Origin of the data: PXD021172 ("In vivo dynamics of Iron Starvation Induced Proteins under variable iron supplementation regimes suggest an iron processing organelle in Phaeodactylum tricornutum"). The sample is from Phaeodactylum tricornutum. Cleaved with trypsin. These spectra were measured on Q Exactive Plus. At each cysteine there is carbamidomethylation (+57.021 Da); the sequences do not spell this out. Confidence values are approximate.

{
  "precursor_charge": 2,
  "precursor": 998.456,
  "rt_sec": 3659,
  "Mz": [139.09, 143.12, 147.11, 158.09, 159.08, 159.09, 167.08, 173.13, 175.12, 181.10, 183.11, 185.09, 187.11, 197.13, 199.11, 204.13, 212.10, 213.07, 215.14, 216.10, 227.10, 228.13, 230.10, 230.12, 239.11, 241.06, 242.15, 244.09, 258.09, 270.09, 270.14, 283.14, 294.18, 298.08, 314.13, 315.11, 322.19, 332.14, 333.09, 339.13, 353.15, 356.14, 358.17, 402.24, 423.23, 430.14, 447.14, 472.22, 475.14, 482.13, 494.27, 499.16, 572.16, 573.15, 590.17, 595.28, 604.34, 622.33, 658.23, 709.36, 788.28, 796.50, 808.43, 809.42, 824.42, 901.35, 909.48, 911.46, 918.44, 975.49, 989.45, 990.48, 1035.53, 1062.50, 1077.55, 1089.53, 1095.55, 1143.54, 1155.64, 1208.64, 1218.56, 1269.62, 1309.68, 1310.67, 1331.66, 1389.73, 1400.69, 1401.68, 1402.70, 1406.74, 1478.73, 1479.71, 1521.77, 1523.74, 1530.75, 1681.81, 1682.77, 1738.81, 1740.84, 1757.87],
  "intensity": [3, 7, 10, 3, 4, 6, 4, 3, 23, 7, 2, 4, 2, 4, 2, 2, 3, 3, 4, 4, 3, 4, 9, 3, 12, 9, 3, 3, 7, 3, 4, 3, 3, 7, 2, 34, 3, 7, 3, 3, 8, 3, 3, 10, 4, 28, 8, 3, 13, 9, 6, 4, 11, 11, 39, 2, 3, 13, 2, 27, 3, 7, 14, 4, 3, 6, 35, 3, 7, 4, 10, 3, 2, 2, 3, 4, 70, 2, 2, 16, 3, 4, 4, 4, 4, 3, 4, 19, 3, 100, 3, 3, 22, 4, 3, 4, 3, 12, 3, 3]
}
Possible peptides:
  CPGCDPTIWTVSGAATFR (99%)
Modifications: only the fixed ones
Cleavages seen: 16 of 17
Protein: AP-2 complex subunit alpha (AP1alpha, B7FY75)
Residues the ladder does not order: G13-A14
Interpreted peaks: y1 (175.12) | y2 (322.19) | y3 (423.23) | y4 (494.27) | y6 (622.33) | y7 (709.36) | y8 (808.43) | y9 (909.48) | y10 (1095.55) | y11 (1208.64) | y12 (1309.68) | y13 (1406.74) | y14 (1521.77) | y15 (1681.81) | y16 (1738.81) | y17^2+ (918.44) | b2 (258.09) | b3 (315.11) | b4 (475.14) | b5 (590.17) | b7 (788.28) | b8 (901.35) | y1-NH3 (158.09) | y10-H2O (1077.55) | y13-NH3 (1389.73) | b5-H2O (572.16) | a2 (230.10) | a4 (447.14) | prec-H2O^2+ (989.45) | int. PT-H2O (181.10) | int. VS (187.11) | int. TI-H2O (197.13) | int. PT (199.11) | int. TI (215.14) | int. SGA (216.10) | int. DPT (314.13) | int. GCD (333.09) | int. PGCD (430.14) | immonium W (159.09) | y12 isotope (1310.67)